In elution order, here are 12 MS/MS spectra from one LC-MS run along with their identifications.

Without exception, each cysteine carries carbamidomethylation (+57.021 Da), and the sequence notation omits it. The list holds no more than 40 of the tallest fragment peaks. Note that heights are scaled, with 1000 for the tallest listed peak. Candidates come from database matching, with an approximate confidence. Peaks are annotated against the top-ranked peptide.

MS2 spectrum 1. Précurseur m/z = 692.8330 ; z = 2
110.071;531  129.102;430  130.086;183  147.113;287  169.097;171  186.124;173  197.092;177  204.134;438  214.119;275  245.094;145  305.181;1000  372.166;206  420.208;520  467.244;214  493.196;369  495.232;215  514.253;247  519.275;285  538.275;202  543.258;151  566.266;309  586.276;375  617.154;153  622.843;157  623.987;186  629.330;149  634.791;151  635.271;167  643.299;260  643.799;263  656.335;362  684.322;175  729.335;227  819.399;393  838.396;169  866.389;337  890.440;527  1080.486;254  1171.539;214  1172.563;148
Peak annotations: 147.113 -> y1 +K | 204.134 -> y2 +G | 305.181 -> y3 +T | 420.208 -> y4 +D | 519.275 -> y5 +V | 656.335 -> y6 +H | 819.399 -> y7 +Y | 890.440 -> y8 +A | 514.253 -> y9²⁺ +H | 1171.539 -> y11 +SG | 586.276 -> y11²⁺ | 643.299 -> y12²⁺ +N | 214.119 -> b2 +VN | 495.232 -> b5 +SGH | 566.266 -> b6 +A | 729.335 -> b7 +Y | 866.389 -> b8 +H | 1080.486 -> b10 +VD | 129.102 -> y1-H2O | 130.086 -> y1-NH3 | 634.791 -> y12-NH3²⁺ | 197.092 -> b2-NH3 | 186.124 -> a2 | 538.275 -> a6 | 838.396 -> a8 | 684.322 -> prec-NH3²⁺ | 372.166 -> internal HAY | 110.071 -> imm H | 643.799 -> y12²⁺ 13C
What it could be:
1. VNSGHAYHVDTGK	firm, 99%

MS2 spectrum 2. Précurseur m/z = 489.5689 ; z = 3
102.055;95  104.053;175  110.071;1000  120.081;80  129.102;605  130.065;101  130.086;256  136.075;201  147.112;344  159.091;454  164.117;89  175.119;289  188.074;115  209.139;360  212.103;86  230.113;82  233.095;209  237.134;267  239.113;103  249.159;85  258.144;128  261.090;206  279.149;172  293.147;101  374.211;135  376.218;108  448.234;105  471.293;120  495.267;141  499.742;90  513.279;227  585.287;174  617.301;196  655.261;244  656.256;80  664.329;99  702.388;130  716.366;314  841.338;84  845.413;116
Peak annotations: 147.112 -> y1 +K | 376.218 -> y3 +TQ | 513.279 -> y4 +H | 237.134 -> b2 +HV | 655.261 -> b6 | 841.338 -> b7 +W | 129.102 -> y1-H2O | 130.086 -> y1-NH3 | 258.144 -> y2-NH3 | 495.267 -> y4-H2O | 209.139 -> a2 | 212.103 -> internal TQ-H2O | 230.113 -> internal TQ | 239.113 -> internal HT | 110.071 -> imm H | 159.091 -> imm W
What it could be:
1. HVCGSNWIHTQK	firm, 99%

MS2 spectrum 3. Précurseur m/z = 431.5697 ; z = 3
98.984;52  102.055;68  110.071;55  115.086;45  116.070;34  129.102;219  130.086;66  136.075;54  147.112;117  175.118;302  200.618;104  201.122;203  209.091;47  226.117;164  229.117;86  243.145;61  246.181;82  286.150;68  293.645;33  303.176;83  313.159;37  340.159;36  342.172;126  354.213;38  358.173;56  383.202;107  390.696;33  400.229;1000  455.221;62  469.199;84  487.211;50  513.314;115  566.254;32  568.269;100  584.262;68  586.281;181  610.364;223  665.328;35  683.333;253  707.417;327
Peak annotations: 175.118 -> y1 +R | 303.176 -> y2 +Q | 400.229 -> y3 +P | 200.618 -> y3²⁺ | 513.314 -> y4 +L | 610.364 -> y5 +P | 707.417 -> y6 +P | 354.213 -> y6²⁺ | 229.117 -> b2 +VE | 586.281 -> b5 +NKD | 293.645 -> b5²⁺ | 683.333 -> b6 +P | 342.172 -> b6²⁺ | 390.696 -> b7²⁺ +P | 286.150 -> y2-NH3 | 383.202 -> y3-NH3 | 568.269 -> b5-H2O | 665.328 -> b6-H2O | 201.122 -> a2 | 226.117 -> internal PQ | 243.145 -> internal NK | 358.173 -> internal NKD | 455.221 -> internal NKDP | 487.211 -> internal ENKD | 102.055 -> imm E
What it could be:
1. VENKDPPLPQR	firm, 99%

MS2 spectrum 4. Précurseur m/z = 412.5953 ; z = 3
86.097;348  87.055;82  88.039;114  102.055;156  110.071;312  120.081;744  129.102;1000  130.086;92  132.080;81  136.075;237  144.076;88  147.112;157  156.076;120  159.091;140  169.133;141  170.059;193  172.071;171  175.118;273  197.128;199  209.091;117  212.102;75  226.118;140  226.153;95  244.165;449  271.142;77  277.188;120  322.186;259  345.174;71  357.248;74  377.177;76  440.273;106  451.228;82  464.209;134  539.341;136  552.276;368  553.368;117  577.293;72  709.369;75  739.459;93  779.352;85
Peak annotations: 147.112 -> y1 +K | 244.165 -> y2 +P | 357.248 -> y3 +I | 553.368 -> y5 +PV | 277.188 -> y5²⁺ | 345.174 -> b3 +DKT | 129.102 -> y1-H2O | 130.086 -> y1-NH3 | 226.153 -> y2-H2O | 226.118 -> b2-H2O | 88.039 -> a1 | 86.097 -> imm L/I
What it could be:
1. DKTPLKPVIPK	firm, 99%

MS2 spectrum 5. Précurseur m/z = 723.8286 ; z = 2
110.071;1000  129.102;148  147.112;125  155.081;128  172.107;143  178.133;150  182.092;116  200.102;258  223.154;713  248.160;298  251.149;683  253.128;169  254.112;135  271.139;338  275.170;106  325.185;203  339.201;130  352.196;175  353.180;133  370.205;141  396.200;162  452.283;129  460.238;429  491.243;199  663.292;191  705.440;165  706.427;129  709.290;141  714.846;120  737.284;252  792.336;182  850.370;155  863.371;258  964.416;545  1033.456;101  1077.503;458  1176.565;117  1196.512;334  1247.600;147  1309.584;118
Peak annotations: 147.112 -> y1 +K | 248.160 -> y2 +T | 460.238 -> y4 +PD | 1033.456 -> y9 | 1196.512 -> y10 +Y | 251.149 -> b2 +HL | 850.370 -> b7 | 129.102 -> y1-H2O | 396.200 -> b3-H2O | 223.154 -> a2 | 110.071 -> imm H
What it could be:
1. HLYDSAYHPDTK	good, 90%

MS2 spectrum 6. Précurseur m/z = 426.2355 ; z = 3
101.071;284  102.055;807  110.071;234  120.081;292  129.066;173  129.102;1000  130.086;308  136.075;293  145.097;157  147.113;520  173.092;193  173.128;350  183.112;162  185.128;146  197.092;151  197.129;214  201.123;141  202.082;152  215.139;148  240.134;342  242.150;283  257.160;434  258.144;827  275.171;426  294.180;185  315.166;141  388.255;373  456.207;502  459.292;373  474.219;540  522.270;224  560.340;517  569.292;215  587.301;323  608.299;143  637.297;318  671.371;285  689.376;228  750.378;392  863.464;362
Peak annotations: 147.113 -> y1 +K | 522.270 -> y4 +SCK | 637.297 -> y5 +D | 750.378 -> y6 +L | 863.464 -> y7 +I | 129.102 -> y1-H2O | 130.086 -> y1-NH3 | 197.092 -> b2-NH3
What it could be:
1. VNSIILDSCKK	firm, 99%
Likely co-fragmented peptide: KEDTLETAIQK (3+), giving 258.144 -> b2 | 275.171 -> y2 | 388.255 -> y3 | 459.292 -> y4 | 474.219 -> b4 | 560.340 -> y5 | 587.301 -> b5

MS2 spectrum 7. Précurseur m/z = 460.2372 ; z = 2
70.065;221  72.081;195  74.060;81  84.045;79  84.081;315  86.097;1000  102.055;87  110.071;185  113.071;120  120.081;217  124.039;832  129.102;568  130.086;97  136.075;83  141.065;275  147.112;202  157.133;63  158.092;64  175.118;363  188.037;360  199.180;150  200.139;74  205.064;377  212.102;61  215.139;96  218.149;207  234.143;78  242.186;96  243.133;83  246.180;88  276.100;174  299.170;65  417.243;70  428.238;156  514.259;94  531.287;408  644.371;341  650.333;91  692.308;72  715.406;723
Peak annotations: 175.118 -> y1 +R | 417.243 -> y3 +LE | 531.287 -> y4 +N | 644.371 -> y5 +L | 715.406 -> y6 +A | 205.064 -> b2 +GM[Oxidation] | 276.100 -> b3 +A | 158.092 -> y1-NH3 | 514.259 -> y4-NH3 | 141.065 -> b2-CH4SO | 212.102 -> b3-CH4SO | 428.238 -> prec-CH4SO²⁺ | 215.139 -> internal LE-CO | 243.133 -> internal LE | 299.170 -> internal ALN | 84.045 -> imm E-H2O | 86.097 -> imm L/I | 102.055 -> imm E
What it could be:
1. GM[Oxidation]ALNLER	firm, 99%

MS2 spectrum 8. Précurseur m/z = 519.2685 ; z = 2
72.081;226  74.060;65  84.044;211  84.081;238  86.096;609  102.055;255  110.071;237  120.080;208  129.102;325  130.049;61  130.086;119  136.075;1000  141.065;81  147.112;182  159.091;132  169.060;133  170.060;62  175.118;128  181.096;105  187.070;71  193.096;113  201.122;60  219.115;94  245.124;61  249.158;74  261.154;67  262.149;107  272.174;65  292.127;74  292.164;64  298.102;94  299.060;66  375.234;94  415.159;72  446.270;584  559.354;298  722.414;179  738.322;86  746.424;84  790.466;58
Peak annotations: 175.118 -> y1 +R | 262.149 -> y2 +S | 375.234 -> y3 +L | 446.270 -> y4 +A | 559.354 -> y5 +I | 722.414 -> y6 +Y | 187.070 -> b2 +EG | 245.124 -> y2-NH3 | 169.060 -> b2-H2O | 298.102 -> b3-H2O | 102.055 -> a1 | 201.122 -> internal LS | 84.044 -> imm E-H2O | 86.096 -> imm L/I | 136.075 -> imm Y
What it could be:
1. EGEYIALSR	firm, 99%

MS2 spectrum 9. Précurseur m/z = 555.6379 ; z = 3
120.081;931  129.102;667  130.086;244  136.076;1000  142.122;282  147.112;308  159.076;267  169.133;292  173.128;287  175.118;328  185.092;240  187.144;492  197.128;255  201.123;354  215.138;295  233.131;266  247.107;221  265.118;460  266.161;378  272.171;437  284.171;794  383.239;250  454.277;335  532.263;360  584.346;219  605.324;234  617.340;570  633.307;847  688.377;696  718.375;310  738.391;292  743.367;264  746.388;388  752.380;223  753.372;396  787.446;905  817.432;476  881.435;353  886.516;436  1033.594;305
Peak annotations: 147.112 -> y1 +K | 284.171 -> y2 +H | 383.239 -> y3 +V | 454.277 -> y4 +A | 617.340 -> y5 +Y | 688.377 -> y6 +A | 787.446 -> y7 +V | 886.516 -> y8 +V | 215.138 -> b2 +LT | 129.102 -> y1-H2O | 130.086 -> y1-NH3 | 266.161 -> y2-H2O | 197.128 -> b2-H2O | 187.144 -> a2 | 159.076 -> internal TG | 120.081 -> imm F | 136.076 -> imm Y
What it could be:
1. LTTGASTFVVAYAVHK	firm, 99%

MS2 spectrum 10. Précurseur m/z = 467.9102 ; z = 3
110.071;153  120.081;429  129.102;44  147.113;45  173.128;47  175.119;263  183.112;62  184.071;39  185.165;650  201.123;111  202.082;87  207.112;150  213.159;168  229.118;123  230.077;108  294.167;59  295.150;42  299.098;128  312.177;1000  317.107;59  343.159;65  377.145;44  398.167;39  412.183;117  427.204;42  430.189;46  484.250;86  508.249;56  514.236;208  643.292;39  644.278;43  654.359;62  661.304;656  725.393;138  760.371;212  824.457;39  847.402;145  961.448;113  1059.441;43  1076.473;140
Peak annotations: 175.119 -> y1 +R | 312.177 -> y2 +H | 427.204 -> y3 +D | 514.236 -> y4 +S | 661.304 -> y5 +F | 760.371 -> y6 +V | 847.402 -> y7 +S | 961.448 -> y8 +N | 1076.473 -> y9 +D | 213.159 -> b2 +IV | 294.167 -> y2-H2O | 295.150 -> y2-NH3 | 643.292 -> y5-H2O | 644.278 -> y5-NH3 | 1059.441 -> y9-NH3 | 185.165 -> a2 | 184.071 -> internal NS-H2O | 201.123 -> internal LD-CO | 202.082 -> internal NS | 229.118 -> internal LD | 230.077 -> internal DN | 299.098 -> internal DNS-H2O | 317.107 -> internal DNS | 343.159 -> internal LDN | 430.189 -> internal LDNS | 110.071 -> imm H | 120.081 -> imm F
What it could be:
1. IVLDNSVFSDHR	firm, 99%

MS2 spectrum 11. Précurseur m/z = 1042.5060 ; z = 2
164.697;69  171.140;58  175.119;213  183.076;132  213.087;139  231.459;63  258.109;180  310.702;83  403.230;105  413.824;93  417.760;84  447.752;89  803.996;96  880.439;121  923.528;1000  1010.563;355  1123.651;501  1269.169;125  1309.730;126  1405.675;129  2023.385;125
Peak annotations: 175.119 -> y1 +R | 403.230 -> y3 +ID | 923.528 -> y8 | 1010.563 -> y9 +S | 1123.651 -> y10 +L | 213.087 -> b2-CH4SO
What it could be:
1. EM[Oxidation]YTSM[Oxidation]SVLSPPNLVIDR	good, 90%

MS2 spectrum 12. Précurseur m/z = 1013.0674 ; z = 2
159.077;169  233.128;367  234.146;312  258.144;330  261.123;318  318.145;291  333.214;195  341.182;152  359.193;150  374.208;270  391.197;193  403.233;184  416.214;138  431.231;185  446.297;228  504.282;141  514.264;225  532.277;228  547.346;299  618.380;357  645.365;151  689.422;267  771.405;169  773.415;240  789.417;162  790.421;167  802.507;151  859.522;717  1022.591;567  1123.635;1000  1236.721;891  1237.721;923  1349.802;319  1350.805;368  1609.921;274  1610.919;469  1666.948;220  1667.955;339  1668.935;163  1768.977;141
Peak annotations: 234.146 -> y2 +SK | 333.214 -> y3 +V | 446.297 -> y4 +L | 547.346 -> y5 +T | 618.380 -> y6 +A | 689.422 -> y7 +A | 802.507 -> y8 +L | 859.522 -> y9 +G | 1022.591 -> y10 +Y | 1123.635 -> y11 +T | 1236.721 -> y12 +L | 1349.802 -> y13 +L | 1609.921 -> y15 +PY | 1666.948 -> y16 +G | 159.077 -> b2 +TG | 258.144 -> b3 +V | 359.193 -> b4 +T | 416.214 -> b5 +G | 789.417 -> b8 +PYL | 341.182 -> b4-H2O | 771.405 -> b8-H2O | 233.128 -> internal PY-CO | 261.123 -> internal PY | 318.145 -> internal GPY | 374.208 -> internal PYL | 431.231 -> internal GPYL | 1237.721 -> y12 13C | 1350.805 -> y13 13C | 1610.919 -> y15 13C | 1667.955 -> y16 13C
What it could be:
1. TGVTGPYLLTYGLAATLVSK	firm, 99%

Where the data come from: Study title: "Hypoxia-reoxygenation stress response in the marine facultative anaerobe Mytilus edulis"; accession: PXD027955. The specimen is from Mytilus edulis. Recorded for this sample: material: digestive gland mitochondria; extract: phosphoprotein enrichment; treatment: normoxic control. Peptides were generated by digestion with trypsin. MS instrument: Q Exactive.